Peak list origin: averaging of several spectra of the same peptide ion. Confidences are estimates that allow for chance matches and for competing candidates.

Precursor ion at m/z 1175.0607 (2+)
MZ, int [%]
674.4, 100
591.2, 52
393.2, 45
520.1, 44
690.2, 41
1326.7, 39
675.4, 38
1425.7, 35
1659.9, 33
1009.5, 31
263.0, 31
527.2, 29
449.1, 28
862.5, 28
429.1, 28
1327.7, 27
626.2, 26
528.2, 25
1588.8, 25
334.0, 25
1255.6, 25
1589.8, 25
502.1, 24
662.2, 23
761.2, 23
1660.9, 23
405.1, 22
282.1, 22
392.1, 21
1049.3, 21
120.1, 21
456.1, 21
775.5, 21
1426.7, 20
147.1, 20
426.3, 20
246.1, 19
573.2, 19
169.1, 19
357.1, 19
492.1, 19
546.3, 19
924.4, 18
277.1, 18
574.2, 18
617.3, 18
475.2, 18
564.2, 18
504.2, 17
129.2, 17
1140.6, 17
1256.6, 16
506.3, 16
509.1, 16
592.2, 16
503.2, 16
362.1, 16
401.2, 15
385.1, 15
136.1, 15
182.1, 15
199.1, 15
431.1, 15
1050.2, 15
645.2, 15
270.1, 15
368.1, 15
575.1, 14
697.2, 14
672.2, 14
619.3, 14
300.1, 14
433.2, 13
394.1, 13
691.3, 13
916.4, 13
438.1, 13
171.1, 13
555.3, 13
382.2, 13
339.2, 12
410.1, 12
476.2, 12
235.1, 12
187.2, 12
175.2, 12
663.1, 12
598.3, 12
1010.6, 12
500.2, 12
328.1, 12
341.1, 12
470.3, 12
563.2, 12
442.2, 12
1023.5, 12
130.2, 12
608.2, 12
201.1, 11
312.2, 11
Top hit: DM[Oxidation]EGAAVAYVADMFSTPAIFVK [high, 99%]
Mods: oxidation on M2
Formula: C106H161N23O33S2
Theoretical neutral mass: 2348.1069 Da
Bond coverage: 19 of 21
Residues the ladder does not order: D1-M2, P17-A18
Identified fragments: [(120.1, "imm F"), (136.1, "imm Y"), (147.1, "y1"), (246.1, "y2"), (263.0, "b2"), (392.1, "b3"), (393.2, "y3"), (394.1, "y3 isotope"), (431.1, "b4-H2O"), (449.1, "b4"), (492.1, "a5"), (502.1, "b5-H2O"), (506.3, "y4"), (520.1, "b5"), (563.2, "a6"), (573.2, "b6-H2O"), (591.2, "b6"), (592.2, "b6 isotope"), (662.2, "a7"), (672.2, "b7-H2O"), (674.4, "y6"), (675.4, "y6 isotope"), (690.2, "b7"), (691.3, "b7 isotope"), (761.2, "b8"), (775.5, "y7"), (862.5, "y8"), (924.4, "b9"), (1009.5, "y9"), (1010.6, "y9 isotope"), (1023.5, "b10"), (1140.6, "y10"), (1255.6, "y11"), (1256.6, "y11 isotope"), (1326.7, "y12"), (1327.7, "y12 isotope"), (1425.7, "y13"), (1426.7, "y13 isotope"), (1588.8, "y14"), (1589.8, "y14 isotope"), (1659.9, "y15"), (1660.9, "y15 isotope")]

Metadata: Source organism: Zea mays. For these spectra the fragmentation method was HCD. Low-resolution MS/MS; allow 0.5 m/z on fragment masses.